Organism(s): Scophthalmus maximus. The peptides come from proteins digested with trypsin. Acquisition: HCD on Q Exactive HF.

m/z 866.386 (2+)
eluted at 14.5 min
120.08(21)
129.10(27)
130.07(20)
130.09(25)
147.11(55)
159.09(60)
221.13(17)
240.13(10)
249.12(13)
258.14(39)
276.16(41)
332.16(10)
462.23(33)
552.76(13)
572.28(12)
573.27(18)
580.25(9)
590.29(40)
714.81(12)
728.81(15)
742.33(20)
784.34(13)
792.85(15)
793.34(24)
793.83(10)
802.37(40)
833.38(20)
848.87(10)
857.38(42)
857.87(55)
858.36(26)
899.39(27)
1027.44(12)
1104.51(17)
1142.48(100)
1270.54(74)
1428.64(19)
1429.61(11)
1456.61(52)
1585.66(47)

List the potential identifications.
FTTYDRDQDQWEK
Confidence: confident

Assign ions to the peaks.
F immonium 120.08, y1-H2O 129.10, y1-NH3 130.09, y1 147.11, W immonium 159.09, a2 221.13, b2 249.12, y2-H2O 258.14, y2 276.16, b3-H2O 332.16, y3 462.23, y8²⁺ 552.76, y4-H2O 572.28, y4-NH3 573.27, y4 590.29, b11²⁺ 728.81, y11²⁺ 742.33, y12-NH3²⁺ 784.34, y12²⁺ 792.85, b12²⁺ 793.34, y6 833.38, parent-H2O²⁺ 857.38, parent-NH3²⁺ 857.87, b7 899.39, b8 1027.44, y8 1104.51, b9 1142.48, b10 1270.54, b11 1456.61, b12 1585.66

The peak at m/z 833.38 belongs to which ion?
m/z 833.38 = y6; the last 6 residues (QDQWEK), charge 1+.

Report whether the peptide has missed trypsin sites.
Cleavage was missed after R6, for a total of 1.

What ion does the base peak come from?
The ion at m/z 1142.48 is b9, corresponding to the first 9 residues (FTTYDRDQD), charge 1+.